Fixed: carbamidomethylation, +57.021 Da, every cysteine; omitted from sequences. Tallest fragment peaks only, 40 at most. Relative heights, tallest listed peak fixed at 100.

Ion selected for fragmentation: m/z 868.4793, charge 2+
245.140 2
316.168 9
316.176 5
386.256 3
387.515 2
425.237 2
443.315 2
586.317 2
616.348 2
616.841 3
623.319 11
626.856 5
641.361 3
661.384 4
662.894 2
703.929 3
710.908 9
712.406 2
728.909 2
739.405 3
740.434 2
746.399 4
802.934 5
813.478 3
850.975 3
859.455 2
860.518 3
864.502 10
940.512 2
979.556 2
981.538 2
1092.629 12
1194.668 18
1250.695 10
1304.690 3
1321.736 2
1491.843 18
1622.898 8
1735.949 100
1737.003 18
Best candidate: LMAVAGTLDKIAETFR (good)
Mods: none
Theoretical neutral mass: 1734.9338 Da
Precursor error: +5.9 ppm
Intensity explained: 68%
Cleavages seen: 8 of 15
Order not shown by the fragments: G6-T7, L8-D9, K10-I11, A12-R16
Matched peaks:
b3	316.168
y11-H2O++	616.841
y5	623.319
y13++	710.908
b8-H2O	739.405
y14++	746.399
y15-H2O++	802.934
precursor-H2O++	859.455
y7	864.502
y9	1092.629
y11	1250.695
y12-NH3	1304.690
y12	1321.736
y14	1491.843
y15	1622.898
precursor	1735.949

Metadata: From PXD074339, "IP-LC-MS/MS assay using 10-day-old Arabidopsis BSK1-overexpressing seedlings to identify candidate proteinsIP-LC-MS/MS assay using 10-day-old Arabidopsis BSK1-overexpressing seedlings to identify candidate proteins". Taxon: Arabidopsis thaliana. Sample conditions: material: seedlings; time: 10 days; extract: anti-GFP immunoprecipitation. The digesting enzyme was trypsin. Instrument = timsTOF Pro; fragmentation = CID.